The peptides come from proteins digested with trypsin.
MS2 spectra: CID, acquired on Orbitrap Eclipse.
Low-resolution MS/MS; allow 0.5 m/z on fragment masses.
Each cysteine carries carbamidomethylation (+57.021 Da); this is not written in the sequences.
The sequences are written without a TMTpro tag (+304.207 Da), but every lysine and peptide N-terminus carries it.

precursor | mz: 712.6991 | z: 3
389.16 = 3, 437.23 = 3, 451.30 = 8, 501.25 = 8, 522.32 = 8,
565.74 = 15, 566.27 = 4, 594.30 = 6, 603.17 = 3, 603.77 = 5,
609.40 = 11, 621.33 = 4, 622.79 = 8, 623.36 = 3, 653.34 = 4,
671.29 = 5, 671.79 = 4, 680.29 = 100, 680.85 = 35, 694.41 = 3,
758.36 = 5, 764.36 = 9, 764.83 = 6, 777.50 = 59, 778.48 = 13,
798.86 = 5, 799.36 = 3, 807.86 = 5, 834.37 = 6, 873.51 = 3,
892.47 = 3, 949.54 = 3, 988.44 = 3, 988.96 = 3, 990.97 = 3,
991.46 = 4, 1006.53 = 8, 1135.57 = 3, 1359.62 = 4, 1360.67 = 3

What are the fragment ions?
y_1 +K at 451.30, y_2 +A at 522.32, y_3 +S at 609.40, y_5 +PA at 777.50, y_6 +D at 892.47, y_7 +G at 949.54, y_8 +G at 1006.53, y_9 +E at 1135.57, b_4 at 621.33, b_6 +HD at 873.51, b_6++ at 437.23, b_7++ +Q at 501.25, b_8++ +E at 565.74, b_9++ +G at 594.30, b_10++ +G at 622.79, b_11 +D at 1359.62, b_13++ +PA at 764.36, b_14++ +S at 807.86, b_11-H2O++ at 671.29, b_14-H2O++ at 798.86, b_15-H2O++ at 834.37, b_11++ or y_4 at 680.29, y_5 M+1 at 778.48

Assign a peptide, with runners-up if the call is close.
GSTAHDQEGGDPASAK, 99%

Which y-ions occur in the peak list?
y1, y2, y3, y5, y6, y7, y8 and y9.

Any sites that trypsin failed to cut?
There are none.

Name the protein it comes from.
Uncharacterized protein (KY5_6406c, A0A291QIV9), residues 139 to 154.

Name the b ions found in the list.
b4, b6, b7, b8, b9, b10, b11, b13 and b14.